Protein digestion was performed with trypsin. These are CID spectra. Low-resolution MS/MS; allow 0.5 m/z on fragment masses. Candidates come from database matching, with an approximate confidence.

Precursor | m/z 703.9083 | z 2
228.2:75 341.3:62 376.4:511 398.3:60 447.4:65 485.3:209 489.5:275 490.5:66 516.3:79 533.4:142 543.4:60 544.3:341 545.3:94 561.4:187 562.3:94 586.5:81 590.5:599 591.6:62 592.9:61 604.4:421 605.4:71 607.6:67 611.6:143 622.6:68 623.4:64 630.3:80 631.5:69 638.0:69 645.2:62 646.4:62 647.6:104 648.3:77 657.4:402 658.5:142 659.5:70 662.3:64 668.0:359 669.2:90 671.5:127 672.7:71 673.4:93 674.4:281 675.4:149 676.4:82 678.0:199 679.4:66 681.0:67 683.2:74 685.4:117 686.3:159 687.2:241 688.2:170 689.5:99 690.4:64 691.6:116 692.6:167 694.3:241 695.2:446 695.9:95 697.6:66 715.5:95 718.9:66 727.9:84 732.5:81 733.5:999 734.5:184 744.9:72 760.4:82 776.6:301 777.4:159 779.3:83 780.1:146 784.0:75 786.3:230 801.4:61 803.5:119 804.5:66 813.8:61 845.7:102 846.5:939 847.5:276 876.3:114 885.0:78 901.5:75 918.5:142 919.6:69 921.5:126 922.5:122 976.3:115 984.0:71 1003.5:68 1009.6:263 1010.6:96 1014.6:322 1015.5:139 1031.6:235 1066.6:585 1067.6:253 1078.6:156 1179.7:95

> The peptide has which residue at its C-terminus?
K = lysine.

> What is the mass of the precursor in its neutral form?
1405.802 Da, the result of (m/z minus 1.00728) times 2.

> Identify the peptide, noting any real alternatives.
LNIGYIEDLK[TMT6plex]
Reliability: almost certain

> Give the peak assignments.
228.2 b2
341.3 b3
376.4 y1
398.3 b4
489.5 y2
490.5 y2 iso1
543.4 b5-H2O
544.3 b5-NH3
545.3 b5-NH3 iso1
561.4 b5
590.5 y8++
604.4 y3
605.4 y3 iso1
646.4 a6
647.6 y9++
657.4 b6-NH3
658.5 b6-NH3 iso1
674.4 b6
675.4 b6 iso1
695.2 precursor-H2O++
733.5 y4
734.5 y4 iso1
786.3 b7-NH3
803.5 b7
804.5 b7 iso1
846.5 y5
847.5 y5 iso1
901.5 b8-NH3
918.5 b8
919.6 b8 iso1
1009.6 y6
1010.6 y6 iso1
1014.6 b9-NH3
1015.5 b9-NH3 iso1
1031.6 b9
1066.6 y7
1067.6 y7 iso1
1179.7 y8

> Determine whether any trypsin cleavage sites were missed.
No site was missed.

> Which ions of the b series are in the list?
b2, b3, b4, b5, b6, b7, b8 and b9.

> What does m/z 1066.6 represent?
m/z 1066.6 represents y7, namely the last 7 residues (GYIEDLK), charge 1+.

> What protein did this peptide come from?
Plasminogen activator inhibitor 2 (SERPINB2, P05120), residues 241 to 250.